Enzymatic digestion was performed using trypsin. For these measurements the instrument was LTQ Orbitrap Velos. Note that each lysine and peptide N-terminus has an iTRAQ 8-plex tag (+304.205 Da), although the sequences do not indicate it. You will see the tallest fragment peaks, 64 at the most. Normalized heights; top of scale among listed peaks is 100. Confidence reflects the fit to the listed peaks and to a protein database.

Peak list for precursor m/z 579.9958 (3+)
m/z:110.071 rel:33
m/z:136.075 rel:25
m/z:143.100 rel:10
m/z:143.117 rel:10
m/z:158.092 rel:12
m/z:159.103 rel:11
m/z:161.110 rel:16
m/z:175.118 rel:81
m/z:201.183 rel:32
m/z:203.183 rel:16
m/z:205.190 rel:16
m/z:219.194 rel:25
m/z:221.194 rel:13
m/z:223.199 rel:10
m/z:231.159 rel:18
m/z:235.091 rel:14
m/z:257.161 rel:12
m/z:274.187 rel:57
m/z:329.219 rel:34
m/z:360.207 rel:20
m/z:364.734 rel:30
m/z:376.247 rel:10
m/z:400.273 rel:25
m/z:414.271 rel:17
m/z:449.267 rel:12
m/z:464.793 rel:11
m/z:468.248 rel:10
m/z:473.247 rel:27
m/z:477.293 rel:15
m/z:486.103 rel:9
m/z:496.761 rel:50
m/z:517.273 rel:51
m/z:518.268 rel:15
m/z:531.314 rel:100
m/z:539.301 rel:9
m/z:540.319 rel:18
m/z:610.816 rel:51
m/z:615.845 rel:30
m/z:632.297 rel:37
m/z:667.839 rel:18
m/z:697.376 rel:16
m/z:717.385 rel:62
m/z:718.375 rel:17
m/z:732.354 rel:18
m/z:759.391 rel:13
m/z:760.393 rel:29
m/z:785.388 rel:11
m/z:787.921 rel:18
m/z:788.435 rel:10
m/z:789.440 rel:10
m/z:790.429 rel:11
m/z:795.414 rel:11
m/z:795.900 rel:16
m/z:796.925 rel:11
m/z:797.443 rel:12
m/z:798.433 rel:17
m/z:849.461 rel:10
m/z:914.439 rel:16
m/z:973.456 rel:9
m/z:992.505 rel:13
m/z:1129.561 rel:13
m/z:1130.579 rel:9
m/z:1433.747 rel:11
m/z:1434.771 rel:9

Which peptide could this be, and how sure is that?
1) SKEYNYAVR | 0.99

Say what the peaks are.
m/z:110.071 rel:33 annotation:none
m/z:136.075 rel:25 annotation:imm(Y)
m/z:143.100 rel:10 annotation:none
m/z:143.117 rel:10 annotation:none
m/z:158.092 rel:12 annotation:y1-17
m/z:159.103 rel:11 annotation:none
m/z:161.110 rel:16 annotation:none
m/z:175.118 rel:81 annotation:y1
m/z:201.183 rel:32 annotation:none
m/z:203.183 rel:16 annotation:none
m/z:205.190 rel:16 annotation:none
m/z:219.194 rel:25 annotation:none
m/z:221.194 rel:13 annotation:none
m/z:223.199 rel:10 annotation:none
m/z:231.159 rel:18 annotation:none
m/z:235.091 rel:14 annotation:none
m/z:257.161 rel:12 annotation:y2-17
m/z:274.187 rel:57 annotation:y2
m/z:329.219 rel:34 annotation:none
m/z:360.207 rel:20 annotation:none
m/z:364.734 rel:30 annotation:none
m/z:376.247 rel:10 annotation:none
m/z:400.273 rel:25 annotation:none
m/z:414.271 rel:17 annotation:none
m/z:449.267 rel:12 annotation:none
m/z:464.793 rel:11 annotation:none
m/z:468.248 rel:10 annotation:none
m/z:473.247 rel:27 annotation:none
m/z:477.293 rel:15 annotation:b3^2
m/z:486.103 rel:9 annotation:none
m/z:496.761 rel:50 annotation:none
m/z:517.273 rel:51 annotation:none
m/z:518.268 rel:15 annotation:none
m/z:531.314 rel:100 annotation:none
m/z:539.301 rel:9 annotation:none
m/z:540.319 rel:18 annotation:none
m/z:610.816 rel:51 annotation:none
m/z:615.845 rel:30 annotation:b5^2
m/z:632.297 rel:37 annotation:none
m/z:667.839 rel:18 annotation:none
m/z:697.376 rel:16 annotation:b6^2
m/z:717.385 rel:62 annotation:none
m/z:718.375 rel:17 annotation:none
m/z:732.354 rel:18 annotation:none
m/z:759.391 rel:13 annotation:none
m/z:760.393 rel:29 annotation:none
m/z:785.388 rel:11 annotation:y6
m/z:787.921 rel:18 annotation:none
m/z:788.435 rel:10 annotation:none
m/z:789.440 rel:10 annotation:none
m/z:790.429 rel:11 annotation:none
m/z:795.414 rel:11 annotation:none
m/z:795.900 rel:16 annotation:none
m/z:796.925 rel:11 annotation:none
m/z:797.443 rel:12 annotation:none
m/z:798.433 rel:17 annotation:none
m/z:849.461 rel:10 annotation:none
m/z:914.439 rel:16 annotation:y7
m/z:973.456 rel:9 annotation:none
m/z:992.505 rel:13 annotation:none
m/z:1129.561 rel:13 annotation:none
m/z:1130.579 rel:9 annotation:none
m/z:1433.747 rel:11 annotation:none
m/z:1434.771 rel:9 annotation:none

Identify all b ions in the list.
b3, b5 and b6.